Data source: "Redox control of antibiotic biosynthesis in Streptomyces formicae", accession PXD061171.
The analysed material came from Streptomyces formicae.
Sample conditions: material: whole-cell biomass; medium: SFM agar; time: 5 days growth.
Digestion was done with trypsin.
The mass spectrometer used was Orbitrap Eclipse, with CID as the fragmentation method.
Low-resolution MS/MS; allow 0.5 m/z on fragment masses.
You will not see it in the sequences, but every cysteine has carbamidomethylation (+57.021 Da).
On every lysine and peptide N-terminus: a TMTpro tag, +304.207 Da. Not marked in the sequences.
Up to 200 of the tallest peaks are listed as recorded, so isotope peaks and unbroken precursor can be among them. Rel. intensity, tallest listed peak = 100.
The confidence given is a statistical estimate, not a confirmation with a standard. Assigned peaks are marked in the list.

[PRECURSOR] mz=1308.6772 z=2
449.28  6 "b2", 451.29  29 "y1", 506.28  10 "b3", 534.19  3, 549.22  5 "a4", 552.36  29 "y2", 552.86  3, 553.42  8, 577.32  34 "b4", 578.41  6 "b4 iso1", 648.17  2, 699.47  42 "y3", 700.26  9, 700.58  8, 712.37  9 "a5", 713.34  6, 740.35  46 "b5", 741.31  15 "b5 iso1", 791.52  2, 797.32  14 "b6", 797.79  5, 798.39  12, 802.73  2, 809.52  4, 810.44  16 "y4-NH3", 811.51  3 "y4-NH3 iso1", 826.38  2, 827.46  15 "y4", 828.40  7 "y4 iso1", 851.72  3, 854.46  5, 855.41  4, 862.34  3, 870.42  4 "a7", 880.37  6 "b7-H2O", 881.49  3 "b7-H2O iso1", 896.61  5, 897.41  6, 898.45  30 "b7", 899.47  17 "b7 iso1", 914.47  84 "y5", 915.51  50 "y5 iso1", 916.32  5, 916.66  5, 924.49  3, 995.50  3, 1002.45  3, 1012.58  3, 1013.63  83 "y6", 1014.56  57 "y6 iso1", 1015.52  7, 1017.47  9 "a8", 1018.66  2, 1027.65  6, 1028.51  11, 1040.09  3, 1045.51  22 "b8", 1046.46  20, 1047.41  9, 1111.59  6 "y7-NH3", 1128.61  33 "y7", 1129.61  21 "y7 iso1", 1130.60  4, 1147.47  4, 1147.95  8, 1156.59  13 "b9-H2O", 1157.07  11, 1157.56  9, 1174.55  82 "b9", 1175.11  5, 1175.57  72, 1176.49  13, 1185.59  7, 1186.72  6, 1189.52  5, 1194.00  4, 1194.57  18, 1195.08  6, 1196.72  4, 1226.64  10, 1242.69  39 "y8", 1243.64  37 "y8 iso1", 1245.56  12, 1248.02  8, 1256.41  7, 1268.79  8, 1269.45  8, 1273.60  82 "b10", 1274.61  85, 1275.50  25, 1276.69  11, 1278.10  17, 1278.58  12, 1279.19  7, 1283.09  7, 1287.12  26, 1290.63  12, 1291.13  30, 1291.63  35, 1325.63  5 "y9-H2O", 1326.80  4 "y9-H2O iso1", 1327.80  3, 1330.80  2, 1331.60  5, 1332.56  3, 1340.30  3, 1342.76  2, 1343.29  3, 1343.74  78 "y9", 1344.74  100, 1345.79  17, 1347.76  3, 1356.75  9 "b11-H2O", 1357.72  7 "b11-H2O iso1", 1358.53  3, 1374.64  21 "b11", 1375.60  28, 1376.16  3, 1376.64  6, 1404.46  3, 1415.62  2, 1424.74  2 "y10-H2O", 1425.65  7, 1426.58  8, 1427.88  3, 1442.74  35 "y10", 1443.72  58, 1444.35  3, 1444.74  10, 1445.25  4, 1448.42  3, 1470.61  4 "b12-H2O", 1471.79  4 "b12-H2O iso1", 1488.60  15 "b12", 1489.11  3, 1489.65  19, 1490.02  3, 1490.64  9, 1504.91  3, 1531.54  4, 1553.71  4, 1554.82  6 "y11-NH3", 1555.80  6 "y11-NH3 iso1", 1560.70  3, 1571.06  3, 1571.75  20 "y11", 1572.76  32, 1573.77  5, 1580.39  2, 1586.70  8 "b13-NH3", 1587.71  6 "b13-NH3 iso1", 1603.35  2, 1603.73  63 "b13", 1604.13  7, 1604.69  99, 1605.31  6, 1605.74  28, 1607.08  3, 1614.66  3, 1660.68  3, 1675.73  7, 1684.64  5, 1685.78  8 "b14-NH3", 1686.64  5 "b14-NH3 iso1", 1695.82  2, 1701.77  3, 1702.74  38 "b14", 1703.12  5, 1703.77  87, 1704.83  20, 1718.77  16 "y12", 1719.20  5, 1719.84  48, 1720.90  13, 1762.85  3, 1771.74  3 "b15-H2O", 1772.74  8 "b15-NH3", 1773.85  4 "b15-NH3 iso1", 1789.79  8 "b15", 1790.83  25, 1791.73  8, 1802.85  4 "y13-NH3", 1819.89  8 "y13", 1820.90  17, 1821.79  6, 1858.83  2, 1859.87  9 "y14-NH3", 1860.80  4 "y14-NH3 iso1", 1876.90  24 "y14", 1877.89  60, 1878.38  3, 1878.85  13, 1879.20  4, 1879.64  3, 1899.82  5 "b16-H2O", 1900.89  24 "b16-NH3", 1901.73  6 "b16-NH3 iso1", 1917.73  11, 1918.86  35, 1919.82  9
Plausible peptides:
  GSGAYGTFEVTNDVSQFTK [99%]
Precursor mass error: +1.3 ppm; Intensity explained: 47%; Bond coverage: 17 of 18; Protein's organism: Streptomyces formicae; Order taken from the database: G1-S2